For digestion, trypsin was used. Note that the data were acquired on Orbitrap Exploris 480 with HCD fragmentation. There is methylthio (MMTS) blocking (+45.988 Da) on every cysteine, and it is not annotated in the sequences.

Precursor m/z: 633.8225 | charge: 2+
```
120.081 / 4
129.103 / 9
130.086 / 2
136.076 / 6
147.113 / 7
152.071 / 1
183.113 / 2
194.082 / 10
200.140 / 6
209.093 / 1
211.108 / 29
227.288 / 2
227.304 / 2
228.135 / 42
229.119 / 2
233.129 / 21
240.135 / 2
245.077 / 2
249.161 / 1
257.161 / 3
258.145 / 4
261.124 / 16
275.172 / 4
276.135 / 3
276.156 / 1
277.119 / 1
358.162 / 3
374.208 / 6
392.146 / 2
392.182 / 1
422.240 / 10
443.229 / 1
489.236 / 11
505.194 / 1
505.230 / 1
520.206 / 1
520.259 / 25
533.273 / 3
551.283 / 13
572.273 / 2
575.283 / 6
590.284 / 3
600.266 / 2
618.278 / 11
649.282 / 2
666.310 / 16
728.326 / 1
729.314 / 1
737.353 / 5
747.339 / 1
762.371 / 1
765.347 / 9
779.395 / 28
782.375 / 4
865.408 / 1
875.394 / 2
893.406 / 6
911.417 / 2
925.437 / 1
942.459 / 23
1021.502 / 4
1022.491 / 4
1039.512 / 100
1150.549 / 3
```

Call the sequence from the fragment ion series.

A neutral mass of 1265.630 Da follows from the precursor at m/z 633.8225 with charge 2+.

y ions: C-terminus first, starting mass water plus a proton (19.018):
y1 147.113: +128.095 = K
y2 275.172: +128.059 = Q
y3 422.240: +147.068 = F
y4 551.283: +129.043 = E
y5 666.310: +115.027 = D
y6 779.395: +113.085 = L/I
y7 942.459: +163.064 = Y
y8 1039.512: +97.053 = P
Step from the last y ion to MH+: 227.13 = a gap consistent with A + R, or L/I + N, or Q + V

So far the sequence reads {227.13}PYLDEFQK, with masses in place of the unread parts. Any L could be I.

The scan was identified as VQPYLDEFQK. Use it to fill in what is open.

227.13: VQ, 227.127 by calculation
The whole peptide comes to 1265.629 Da, against 1265.630 measured.

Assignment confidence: secure, 99%
Matched peaks:
120.08,imm(F)
129.10,y1-H2O
130.09,y1-NH3
136.08,imm(Y)
147.11,y1
200.14,a2
211.11,b2-NH3
228.14,b2
229.12,int. LD
233.13,int. PY-CO
245.08,int. DE
257.16,y2-H2O
258.15,y2-NH3
261.12,int. PY
275.17,y2
276.14,int. FQ
277.12,int. EF
358.16,int. LDE
374.21,int. PYL
392.15,int. DEF
392.18,int. YLD
422.24,y3
489.24,int. PYLD
505.23,int. LDEF
520.21,int. DEFQ
520.26,y8++
533.27,y4-H2O
551.28,y4
575.28,y9-H2O++
618.28,int. PYLDE
649.28,y5-NH3
666.31,y5
762.37,y6-NH3
765.35,int. PYLDEF
779.40,y6
925.44,y7-NH3
942.46,y7
1021.50,y8-H2O
1022.49,y8-NH3
1039.51,y8
1150.55,y9-NH3